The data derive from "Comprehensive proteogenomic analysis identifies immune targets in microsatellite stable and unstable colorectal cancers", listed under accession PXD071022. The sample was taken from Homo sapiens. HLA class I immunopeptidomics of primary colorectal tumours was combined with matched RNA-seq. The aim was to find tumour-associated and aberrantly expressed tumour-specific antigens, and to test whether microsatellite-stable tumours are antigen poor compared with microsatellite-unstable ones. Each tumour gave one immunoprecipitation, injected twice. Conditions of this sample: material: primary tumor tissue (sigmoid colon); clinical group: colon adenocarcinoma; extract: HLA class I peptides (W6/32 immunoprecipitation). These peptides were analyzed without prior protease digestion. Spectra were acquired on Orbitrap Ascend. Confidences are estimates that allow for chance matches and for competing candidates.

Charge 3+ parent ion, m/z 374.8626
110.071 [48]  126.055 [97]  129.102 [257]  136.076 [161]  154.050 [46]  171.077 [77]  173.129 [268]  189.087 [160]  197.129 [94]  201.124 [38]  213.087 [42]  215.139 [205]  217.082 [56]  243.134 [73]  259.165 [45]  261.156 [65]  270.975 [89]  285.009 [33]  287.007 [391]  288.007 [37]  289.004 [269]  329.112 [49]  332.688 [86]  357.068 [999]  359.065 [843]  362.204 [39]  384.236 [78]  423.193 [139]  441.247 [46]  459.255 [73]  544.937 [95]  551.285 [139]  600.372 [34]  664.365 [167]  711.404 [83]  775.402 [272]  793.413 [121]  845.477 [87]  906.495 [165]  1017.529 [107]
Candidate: SEELIKKEM(ox) (0.98)
Theoretical neutral mass: 1121.5638 Da | Precursor mass error: +1.9 ppm | Cleavages seen: 4 of 8 | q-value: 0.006 | Stretches of unproven order: S1-E2, E3-L4, K7-M9
Ions assigned:
| m/z | ion |
|---|---|
| 423.193 | y3 |
| 551.285 | y4 |
| 664.365 | y5 |
| 332.688 | y5²⁺ |
| 906.495 | y7 |
| 217.082 | b2 |
| 600.372 | y5-CH4SO |
| 1017.529 | y8-H2O |
| 189.087 | a2 |